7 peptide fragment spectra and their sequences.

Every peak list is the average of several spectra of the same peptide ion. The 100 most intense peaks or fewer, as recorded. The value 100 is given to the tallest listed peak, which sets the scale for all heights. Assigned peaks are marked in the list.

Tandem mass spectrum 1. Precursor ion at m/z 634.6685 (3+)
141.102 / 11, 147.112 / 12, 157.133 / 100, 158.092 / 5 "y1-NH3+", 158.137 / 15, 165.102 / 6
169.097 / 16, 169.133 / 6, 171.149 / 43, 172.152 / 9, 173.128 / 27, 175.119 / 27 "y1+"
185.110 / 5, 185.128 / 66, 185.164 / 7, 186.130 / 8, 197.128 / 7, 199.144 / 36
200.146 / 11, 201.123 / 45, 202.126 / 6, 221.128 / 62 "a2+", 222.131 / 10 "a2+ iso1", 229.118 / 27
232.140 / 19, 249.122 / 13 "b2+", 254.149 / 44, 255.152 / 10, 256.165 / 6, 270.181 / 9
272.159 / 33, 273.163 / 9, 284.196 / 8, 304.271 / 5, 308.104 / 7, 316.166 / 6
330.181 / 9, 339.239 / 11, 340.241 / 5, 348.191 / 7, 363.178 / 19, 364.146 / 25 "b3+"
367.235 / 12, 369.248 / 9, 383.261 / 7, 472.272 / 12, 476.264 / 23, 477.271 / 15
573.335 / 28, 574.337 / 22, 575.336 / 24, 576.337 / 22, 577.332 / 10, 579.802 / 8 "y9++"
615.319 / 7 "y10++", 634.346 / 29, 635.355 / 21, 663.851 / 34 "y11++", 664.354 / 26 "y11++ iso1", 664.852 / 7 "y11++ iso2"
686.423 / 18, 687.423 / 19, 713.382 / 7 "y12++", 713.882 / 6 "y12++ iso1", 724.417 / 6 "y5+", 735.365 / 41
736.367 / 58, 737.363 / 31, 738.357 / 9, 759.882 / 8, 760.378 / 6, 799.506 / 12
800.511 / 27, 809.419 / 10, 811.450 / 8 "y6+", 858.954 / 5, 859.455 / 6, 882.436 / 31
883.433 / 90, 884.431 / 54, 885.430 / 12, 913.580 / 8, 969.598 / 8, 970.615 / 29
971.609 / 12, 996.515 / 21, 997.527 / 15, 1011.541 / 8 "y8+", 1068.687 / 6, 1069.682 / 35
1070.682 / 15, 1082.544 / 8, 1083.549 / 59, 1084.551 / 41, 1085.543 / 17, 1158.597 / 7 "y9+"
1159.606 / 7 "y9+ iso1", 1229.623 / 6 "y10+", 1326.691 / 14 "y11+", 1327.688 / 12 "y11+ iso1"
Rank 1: TFDIVPAFEASHLLWR (99%)

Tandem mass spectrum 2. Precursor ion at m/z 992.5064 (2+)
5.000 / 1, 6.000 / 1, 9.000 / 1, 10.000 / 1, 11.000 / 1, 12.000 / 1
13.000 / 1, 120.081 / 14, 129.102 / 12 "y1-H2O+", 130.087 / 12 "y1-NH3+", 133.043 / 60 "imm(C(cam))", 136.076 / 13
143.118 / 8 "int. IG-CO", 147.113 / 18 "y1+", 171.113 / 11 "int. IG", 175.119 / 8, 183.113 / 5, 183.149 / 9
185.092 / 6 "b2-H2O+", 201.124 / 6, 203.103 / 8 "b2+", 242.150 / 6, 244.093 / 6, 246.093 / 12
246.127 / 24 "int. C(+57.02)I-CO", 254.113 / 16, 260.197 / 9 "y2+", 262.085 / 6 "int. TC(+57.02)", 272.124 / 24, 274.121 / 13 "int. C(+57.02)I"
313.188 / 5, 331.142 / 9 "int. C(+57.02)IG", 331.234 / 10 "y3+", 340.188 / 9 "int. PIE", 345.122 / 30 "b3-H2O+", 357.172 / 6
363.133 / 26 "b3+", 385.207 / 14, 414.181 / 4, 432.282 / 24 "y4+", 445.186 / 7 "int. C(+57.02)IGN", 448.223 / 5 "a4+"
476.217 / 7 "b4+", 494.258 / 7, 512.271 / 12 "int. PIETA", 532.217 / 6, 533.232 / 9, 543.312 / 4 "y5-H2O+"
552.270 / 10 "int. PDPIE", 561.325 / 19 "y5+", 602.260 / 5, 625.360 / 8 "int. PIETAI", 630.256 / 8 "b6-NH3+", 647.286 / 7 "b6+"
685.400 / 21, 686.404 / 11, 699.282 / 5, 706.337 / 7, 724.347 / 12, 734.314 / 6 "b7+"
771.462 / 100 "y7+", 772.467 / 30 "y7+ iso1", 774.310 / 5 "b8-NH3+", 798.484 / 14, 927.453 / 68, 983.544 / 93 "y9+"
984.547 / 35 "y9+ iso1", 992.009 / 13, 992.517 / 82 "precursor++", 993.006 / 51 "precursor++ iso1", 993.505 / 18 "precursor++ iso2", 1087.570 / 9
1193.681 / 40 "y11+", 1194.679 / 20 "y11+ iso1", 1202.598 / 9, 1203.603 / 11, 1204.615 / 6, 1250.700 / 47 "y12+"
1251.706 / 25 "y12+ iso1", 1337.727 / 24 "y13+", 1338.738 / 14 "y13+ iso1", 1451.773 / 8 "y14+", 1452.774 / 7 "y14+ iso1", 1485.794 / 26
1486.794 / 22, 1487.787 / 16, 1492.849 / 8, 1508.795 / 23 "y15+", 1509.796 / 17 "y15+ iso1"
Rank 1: TTC(+57.02)IGNSGPLPDPIETAIK (99%)

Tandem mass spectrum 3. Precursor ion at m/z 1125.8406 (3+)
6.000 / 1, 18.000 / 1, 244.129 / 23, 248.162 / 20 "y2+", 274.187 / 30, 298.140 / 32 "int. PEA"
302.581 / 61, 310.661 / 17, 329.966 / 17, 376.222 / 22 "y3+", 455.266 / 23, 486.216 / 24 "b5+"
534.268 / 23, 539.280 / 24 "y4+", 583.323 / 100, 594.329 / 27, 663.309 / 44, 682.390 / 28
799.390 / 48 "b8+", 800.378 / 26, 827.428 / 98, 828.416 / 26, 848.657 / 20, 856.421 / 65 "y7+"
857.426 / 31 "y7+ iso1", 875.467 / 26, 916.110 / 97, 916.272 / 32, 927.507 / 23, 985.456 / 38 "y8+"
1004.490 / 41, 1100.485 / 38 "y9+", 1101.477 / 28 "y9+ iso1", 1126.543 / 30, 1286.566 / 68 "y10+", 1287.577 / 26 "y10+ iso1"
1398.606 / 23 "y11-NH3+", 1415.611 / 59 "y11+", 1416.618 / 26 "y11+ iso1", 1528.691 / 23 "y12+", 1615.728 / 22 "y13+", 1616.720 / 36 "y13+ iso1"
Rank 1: STPEAIEAIMDGMN(+0.98)WLSLEWDEGPYYQTK (90%)

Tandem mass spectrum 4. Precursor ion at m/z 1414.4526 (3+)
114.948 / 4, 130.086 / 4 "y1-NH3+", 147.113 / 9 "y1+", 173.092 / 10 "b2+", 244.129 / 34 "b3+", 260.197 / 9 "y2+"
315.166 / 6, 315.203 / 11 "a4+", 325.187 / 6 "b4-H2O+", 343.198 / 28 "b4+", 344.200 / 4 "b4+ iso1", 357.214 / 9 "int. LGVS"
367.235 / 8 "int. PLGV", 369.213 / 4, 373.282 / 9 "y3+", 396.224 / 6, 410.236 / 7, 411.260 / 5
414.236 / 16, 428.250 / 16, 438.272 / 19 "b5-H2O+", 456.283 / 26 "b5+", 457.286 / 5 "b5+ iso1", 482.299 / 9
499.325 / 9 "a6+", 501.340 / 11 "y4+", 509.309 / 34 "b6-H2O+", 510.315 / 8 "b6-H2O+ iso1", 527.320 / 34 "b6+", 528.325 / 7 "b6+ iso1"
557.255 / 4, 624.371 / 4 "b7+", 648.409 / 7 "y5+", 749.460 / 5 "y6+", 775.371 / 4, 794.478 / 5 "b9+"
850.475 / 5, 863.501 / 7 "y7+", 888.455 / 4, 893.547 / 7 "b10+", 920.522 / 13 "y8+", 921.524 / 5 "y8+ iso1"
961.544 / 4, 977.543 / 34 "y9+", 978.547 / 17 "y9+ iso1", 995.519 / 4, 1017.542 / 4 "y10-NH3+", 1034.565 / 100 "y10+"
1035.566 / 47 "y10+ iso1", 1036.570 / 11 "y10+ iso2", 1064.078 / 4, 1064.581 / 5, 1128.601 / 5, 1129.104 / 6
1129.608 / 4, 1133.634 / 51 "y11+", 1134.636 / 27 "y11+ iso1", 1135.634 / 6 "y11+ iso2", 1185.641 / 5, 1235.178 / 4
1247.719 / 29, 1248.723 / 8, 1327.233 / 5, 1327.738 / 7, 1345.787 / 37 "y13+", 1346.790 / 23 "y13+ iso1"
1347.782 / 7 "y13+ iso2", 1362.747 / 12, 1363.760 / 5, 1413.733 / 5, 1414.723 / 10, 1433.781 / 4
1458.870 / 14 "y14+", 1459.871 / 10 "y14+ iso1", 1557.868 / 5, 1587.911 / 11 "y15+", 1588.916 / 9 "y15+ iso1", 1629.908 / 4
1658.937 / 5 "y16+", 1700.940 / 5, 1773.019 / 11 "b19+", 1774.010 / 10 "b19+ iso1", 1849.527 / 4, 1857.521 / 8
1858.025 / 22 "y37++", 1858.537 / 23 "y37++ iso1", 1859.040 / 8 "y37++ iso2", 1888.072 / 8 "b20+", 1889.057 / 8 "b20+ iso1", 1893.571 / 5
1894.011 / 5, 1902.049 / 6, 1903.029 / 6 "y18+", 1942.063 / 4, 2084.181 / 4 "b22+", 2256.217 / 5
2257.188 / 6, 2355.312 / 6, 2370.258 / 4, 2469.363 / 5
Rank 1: TAAVLAPLGVSVTGIHSVVDPVAAIEN(+0.98)AEIVIVGGGNTFQLLK (99%)

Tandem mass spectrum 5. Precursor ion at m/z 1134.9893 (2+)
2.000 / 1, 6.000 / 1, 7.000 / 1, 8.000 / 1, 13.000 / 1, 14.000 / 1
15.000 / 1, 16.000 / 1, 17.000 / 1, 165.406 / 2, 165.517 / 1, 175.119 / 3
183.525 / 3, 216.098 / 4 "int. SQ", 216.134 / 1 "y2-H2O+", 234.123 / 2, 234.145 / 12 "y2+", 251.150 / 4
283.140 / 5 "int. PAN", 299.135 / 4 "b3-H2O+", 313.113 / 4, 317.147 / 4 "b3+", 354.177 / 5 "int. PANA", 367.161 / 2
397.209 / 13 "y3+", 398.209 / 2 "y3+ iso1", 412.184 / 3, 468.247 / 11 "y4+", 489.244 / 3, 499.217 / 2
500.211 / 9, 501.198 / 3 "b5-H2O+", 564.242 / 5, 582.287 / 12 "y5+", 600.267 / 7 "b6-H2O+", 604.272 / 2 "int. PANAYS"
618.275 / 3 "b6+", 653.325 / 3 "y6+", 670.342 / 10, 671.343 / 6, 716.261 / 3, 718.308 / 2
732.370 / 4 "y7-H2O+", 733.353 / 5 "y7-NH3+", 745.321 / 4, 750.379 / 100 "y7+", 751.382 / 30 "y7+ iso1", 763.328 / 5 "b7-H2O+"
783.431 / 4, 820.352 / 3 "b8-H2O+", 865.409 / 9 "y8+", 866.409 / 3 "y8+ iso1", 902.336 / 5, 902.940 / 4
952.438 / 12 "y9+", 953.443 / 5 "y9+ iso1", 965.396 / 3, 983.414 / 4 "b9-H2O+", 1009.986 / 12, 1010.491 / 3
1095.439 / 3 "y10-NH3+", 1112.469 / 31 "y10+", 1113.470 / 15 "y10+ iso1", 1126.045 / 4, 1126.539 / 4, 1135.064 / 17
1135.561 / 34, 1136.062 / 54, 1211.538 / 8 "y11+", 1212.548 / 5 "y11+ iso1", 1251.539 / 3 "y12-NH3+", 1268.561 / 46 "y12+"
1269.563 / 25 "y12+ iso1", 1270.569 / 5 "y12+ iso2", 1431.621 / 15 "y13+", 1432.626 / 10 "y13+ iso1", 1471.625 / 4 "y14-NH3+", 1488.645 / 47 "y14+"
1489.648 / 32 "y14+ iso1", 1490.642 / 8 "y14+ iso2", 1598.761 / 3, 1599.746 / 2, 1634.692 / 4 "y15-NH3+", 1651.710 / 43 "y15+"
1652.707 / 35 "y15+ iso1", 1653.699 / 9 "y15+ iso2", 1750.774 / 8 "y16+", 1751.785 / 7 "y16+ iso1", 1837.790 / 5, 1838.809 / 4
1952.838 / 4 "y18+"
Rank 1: TSQN(+0.98)SVYGYGVC(+57.02)SDPANAYSK (99%)

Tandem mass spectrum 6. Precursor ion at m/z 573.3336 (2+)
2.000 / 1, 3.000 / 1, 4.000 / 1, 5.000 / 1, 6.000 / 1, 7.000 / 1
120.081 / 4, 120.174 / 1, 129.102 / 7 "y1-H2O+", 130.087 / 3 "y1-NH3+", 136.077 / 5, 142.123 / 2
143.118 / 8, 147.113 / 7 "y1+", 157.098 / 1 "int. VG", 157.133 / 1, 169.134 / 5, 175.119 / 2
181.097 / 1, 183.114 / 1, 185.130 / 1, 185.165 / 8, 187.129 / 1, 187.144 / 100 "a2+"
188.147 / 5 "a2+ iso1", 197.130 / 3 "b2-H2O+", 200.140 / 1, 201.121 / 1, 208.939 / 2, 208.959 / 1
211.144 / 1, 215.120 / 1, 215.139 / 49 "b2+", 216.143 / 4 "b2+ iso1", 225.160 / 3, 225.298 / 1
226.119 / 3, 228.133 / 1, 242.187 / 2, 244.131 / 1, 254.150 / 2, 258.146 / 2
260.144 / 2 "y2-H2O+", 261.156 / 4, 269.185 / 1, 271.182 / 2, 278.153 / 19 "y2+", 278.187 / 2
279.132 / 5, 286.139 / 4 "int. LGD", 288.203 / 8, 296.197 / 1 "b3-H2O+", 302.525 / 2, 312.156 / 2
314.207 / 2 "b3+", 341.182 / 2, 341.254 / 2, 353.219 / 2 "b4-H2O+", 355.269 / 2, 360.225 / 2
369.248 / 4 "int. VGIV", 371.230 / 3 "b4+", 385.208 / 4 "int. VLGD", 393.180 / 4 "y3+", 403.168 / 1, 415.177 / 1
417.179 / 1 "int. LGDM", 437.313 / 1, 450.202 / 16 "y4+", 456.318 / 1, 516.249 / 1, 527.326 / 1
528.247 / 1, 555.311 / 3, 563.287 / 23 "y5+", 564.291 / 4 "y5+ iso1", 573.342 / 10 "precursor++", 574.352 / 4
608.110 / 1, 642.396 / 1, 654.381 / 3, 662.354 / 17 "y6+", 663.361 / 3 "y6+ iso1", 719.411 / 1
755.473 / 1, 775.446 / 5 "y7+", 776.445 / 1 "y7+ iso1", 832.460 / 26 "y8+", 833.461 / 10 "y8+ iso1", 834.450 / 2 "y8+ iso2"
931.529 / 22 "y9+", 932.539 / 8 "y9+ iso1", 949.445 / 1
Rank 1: TLVGIVLGDMK (99%)

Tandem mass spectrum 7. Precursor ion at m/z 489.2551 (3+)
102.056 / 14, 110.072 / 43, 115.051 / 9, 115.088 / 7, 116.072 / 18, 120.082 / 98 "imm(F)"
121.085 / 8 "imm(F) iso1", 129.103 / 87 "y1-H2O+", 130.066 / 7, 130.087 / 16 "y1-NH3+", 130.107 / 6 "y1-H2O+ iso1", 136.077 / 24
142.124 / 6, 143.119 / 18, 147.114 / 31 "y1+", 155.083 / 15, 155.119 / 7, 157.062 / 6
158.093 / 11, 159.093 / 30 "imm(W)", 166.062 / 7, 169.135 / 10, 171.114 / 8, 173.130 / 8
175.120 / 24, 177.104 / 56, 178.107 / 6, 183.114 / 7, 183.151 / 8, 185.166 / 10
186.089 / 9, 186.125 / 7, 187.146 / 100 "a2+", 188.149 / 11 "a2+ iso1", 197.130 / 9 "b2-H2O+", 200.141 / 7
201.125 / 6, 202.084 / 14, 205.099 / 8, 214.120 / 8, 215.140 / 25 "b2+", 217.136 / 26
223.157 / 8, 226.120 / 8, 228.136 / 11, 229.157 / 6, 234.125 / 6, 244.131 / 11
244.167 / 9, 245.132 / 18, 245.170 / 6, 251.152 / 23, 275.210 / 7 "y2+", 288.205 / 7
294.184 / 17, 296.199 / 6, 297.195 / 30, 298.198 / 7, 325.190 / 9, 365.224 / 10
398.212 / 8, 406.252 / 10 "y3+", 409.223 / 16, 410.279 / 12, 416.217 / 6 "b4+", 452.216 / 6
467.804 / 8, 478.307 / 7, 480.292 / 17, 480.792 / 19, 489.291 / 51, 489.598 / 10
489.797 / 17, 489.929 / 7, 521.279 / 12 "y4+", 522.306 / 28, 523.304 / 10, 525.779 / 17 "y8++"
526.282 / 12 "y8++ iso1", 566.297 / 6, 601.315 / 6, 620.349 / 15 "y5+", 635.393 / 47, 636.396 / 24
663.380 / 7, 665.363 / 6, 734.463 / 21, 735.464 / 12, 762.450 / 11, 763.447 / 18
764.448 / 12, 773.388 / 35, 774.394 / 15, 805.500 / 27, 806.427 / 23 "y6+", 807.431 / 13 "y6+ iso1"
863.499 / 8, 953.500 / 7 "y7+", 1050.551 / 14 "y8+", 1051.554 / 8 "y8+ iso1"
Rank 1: TLSNPFWVDMKK (99%)

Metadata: Material from Escherichia coli was analysed. How were the ions fragmented? By HCD.